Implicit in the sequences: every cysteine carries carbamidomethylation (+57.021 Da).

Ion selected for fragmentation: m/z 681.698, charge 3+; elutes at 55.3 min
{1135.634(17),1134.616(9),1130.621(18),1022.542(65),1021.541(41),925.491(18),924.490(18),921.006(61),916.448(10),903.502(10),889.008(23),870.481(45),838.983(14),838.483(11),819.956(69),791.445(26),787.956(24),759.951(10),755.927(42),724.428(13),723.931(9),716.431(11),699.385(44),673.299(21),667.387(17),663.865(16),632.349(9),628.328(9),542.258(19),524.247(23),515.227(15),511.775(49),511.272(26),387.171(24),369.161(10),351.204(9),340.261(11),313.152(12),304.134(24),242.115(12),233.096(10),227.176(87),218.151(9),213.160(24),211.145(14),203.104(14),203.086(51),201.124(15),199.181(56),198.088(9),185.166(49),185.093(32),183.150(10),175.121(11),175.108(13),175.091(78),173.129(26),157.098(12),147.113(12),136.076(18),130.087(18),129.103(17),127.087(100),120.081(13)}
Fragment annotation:
m/z 175.121: y1 +R
m/z 663.865: y11++
m/z 699.385: y12++ +A
m/z 755.927: y13++ +I
m/z 791.445: y14++ +A
m/z 819.956: y15++ +G
m/z 870.481: y16++ +T
m/z 921.006: y17++ +T
m/z 203.086: b2 +AM
m/z 304.134: b3 +T
m/z 667.387: y12-CH4SO++
m/z 723.931: y13-CH4SO++
m/z 787.956: y15-CH4SO++
m/z 838.483: y16-CH4SO++
m/z 889.008: y17-CH4SO++
m/z 387.171: b4-H2O
m/z 515.227: b6-H2O
m/z 175.091: a2
m/z 136.076: Y immonium
m/z 724.428: y13-CH4SO++ M+1
m/z 838.983: y16-CH4SO++ M+1
ID: AMTTGAIAAM[+15.9949]LSTILYSRR (highly likely, 90%)
Modified residues: oxidation on M10; Theoretical neutral mass: 2042.0653 Da; Measured neutral mass: 2042.072 Da; Order not fixed by the main ion series: A1-M2, A9-R18

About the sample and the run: The specimen is from Homo sapiens. Cleavage enzyme: trypsin. The peptide ions were fragmented by HCD.